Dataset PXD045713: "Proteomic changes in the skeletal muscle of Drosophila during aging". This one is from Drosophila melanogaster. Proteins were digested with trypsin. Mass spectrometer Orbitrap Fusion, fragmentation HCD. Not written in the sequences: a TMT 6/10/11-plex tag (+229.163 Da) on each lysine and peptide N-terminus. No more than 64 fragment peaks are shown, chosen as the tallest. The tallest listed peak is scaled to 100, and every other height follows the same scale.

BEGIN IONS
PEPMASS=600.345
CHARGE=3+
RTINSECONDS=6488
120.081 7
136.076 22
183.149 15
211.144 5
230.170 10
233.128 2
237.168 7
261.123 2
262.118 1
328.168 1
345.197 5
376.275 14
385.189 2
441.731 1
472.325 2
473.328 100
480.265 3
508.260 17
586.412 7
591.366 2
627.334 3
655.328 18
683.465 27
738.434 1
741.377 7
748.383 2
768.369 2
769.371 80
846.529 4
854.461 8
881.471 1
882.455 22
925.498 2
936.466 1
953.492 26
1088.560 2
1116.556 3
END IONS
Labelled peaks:
376.28 y1
473.33 y2
237.17 y2(2+)
586.41 y3
683.47 y4
846.53 y5
345.20 b1
508.26 b2
655.33 b3
769.37 b4
882.46 b5
953.49 b6
1116.56 b7
936.47 b6-17
480.27 a2
627.33 a3
741.38 a4
854.46 a5
925.50 a6
1088.56 a7
183.15 internal PL-28
211.14 internal PL
233.13 internal YP-28
261.12 internal YP
262.12 internal FN
120.08 immonium F
136.08 immonium Y
230.17 tag ion
Proposed sequence: DYFNIAYPLPK (confidence 0.99)
Modified residues: only the fixed ones | Formula: C82[13C]8H133N15[15N]2O21 | Theoretical neutral mass: 1798.0071 Da | Backbone bonds with an ion: 10 of 10 | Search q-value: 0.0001 | Neutral mass: 1798.013 Da | Order not fixed by the main ion series: none